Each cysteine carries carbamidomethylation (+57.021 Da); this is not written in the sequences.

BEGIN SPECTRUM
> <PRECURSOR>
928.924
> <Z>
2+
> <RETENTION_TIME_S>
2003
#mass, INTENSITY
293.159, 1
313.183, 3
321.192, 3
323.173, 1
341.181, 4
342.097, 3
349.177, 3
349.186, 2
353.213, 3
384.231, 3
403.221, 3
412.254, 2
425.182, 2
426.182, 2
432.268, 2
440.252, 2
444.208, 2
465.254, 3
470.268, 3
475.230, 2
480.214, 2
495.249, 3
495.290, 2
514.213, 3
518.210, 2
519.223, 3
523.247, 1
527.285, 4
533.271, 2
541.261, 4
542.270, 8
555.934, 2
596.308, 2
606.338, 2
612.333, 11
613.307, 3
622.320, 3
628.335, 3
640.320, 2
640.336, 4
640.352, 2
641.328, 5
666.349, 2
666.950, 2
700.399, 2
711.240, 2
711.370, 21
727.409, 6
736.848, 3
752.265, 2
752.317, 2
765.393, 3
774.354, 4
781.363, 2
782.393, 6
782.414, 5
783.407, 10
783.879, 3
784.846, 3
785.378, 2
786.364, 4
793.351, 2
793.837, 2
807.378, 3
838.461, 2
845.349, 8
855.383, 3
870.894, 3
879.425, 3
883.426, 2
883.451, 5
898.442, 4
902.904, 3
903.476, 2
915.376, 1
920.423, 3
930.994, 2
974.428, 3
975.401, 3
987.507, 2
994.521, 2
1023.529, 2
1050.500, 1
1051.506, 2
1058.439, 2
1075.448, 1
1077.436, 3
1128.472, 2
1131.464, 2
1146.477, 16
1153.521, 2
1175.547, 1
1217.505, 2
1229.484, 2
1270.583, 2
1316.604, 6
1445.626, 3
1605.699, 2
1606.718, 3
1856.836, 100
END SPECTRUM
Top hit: GPVSAEVAATEYEQM(ox)MK
P(correct): 55%
Also possible: GPVSAEVAATEYEQMM(ox)K [45%]
Species: Brucella abortus
Peak identities (best match): 1856.836 [precursor], 711.370 [b8], 1146.477 [y9], 612.333 [a7], 845.349 [y6], 1316.604 [y11], 883.451 [b10], 782.414 [b9], 341.181 [b4], 541.261 [b6], 640.336 [b7], 622.320 [b7-H2O], 920.423 [precursor-NH3++], 1445.626 [y12], 1217.505 [y10], 793.351 [y14-H2O++], 1128.472 [y9-H2O], 1153.521 [y10-CH4SO], 793.837 [y14-NH3++], 425.182 [y3], 323.173 [b4-H2O], 1075.448 [y8], 1175.547 [b12], 523.247 [b6-H2O]

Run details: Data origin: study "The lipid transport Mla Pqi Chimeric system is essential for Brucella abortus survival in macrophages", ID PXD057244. Sample source (organism): Brucella abortus. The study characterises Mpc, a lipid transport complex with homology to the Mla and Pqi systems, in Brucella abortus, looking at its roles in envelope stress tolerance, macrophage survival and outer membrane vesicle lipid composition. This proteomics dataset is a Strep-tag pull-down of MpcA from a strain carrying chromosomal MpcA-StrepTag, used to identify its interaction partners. Sample details: material: cell lysate; extract: Strep-tag affinity pull-down of MpcA (MagStrep XT beads). The protease here was trypsin. For these measurements the instrument was timsTOF Pro.